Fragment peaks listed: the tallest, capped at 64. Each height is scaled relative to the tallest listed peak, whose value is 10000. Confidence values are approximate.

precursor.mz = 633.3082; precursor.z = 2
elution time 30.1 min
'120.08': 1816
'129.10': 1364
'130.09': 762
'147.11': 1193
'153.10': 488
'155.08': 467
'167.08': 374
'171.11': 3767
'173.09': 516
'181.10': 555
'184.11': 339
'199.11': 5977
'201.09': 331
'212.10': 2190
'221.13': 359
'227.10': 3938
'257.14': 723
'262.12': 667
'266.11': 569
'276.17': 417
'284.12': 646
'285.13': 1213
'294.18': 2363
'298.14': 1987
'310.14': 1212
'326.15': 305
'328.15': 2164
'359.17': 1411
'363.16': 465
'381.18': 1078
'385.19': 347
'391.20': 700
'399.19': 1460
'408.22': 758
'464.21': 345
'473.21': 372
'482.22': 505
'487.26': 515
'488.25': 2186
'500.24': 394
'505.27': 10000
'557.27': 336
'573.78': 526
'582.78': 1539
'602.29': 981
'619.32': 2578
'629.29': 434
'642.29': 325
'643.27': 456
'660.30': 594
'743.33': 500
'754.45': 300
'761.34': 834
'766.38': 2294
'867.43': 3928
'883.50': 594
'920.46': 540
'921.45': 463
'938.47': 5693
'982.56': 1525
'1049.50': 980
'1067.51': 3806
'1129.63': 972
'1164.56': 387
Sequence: TPEATFNPNFK
Estimated probability: 0.99
Mods: none
Chemical formula: C58H84N14O18
Calculated mass: 1264.6088 Da
Mass error: -5.5 ppm
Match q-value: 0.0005
From protein: Porin (Fjoh_1779, A5FJ03)
Organism: Flavobacterium johnsoniae
Measured neutral mass: 1264.602 Da
Specificity: one end was not made by the enzyme
What each peak is:
'120.08': 1816 = F immonium
'129.10': 1364 = y1-H2O
'130.09': 762 = y1-NH3
'147.11': 1193 = y1
'153.10': 488 = n/a
'155.08': 467 = int. AT-H2O
'167.08': 374 = n/a
'171.11': 3767 = a2
'173.09': 516 = int. AT
'181.10': 555 = b2-H2O
'184.11': 339 = int. NP-CO
'199.11': 5977 = b2
'201.09': 331 = int. EA
'212.10': 2190 = int. NP
'221.13': 359 = n/a
'227.10': 3938 = int. PE
'257.14': 723 = n/a
'262.12': 667 = int. FN
'266.11': 569 = n/a
'276.17': 417 = y2-H2O
'284.12': 646 = n/a
'285.13': 1213 = n/a
'294.18': 2363 = y2
'298.14': 1987 = int. PEA
'310.14': 1212 = b3-H2O
'326.15': 305 = int. NPN
'328.15': 2164 = b3
'359.17': 1411 = int. FNP
'363.16': 465 = int. TFN
'381.18': 1078 = b4-H2O
'385.19': 347 = n/a
'391.20': 700 = y3-NH3
'399.19': 1460 = b4
'408.22': 758 = y3
'464.21': 345 = n/a
'473.21': 372 = int. FNPN
'482.22': 505 = b5-H2O
'487.26': 515 = y4-H2O
'488.25': 2186 = y4-NH3
'500.24': 394 = b5
'505.27': 10000 = y4
'557.27': 336 = n/a
'573.78': 526 = y10-H2O²⁺
'582.78': 1539 = y10²⁺
'602.29': 981 = y5-NH3
'619.32': 2578 = y5
'629.29': 434 = b6-H2O
'642.29': 325 = n/a
'643.27': 456 = n/a
'660.30': 594 = int. PEATFN
'743.33': 500 = b7-H2O
'754.45': 300 = n/a
'761.34': 834 = b7
'766.38': 2294 = y6
'867.43': 3928 = y7
'883.50': 594 = n/a
'920.46': 540 = y8-H2O
'921.45': 463 = y8-NH3
'938.47': 5693 = y8
'982.56': 1525 = n/a
'1049.50': 980 = y9-H2O
'1067.51': 3806 = y9
'1129.63': 972 = n/a
'1164.56': 387 = y10

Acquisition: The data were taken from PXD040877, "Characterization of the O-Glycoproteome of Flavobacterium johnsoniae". Organism: Flavobacterium johnsoniae UW101. Recorded for this sample: strain: UW101; material: soluble fraction; extract: SDS-PAGE gel bands, trypsin digest. The protease here was trypsin. The spectra were recorded on Orbitrap Fusion Lumos.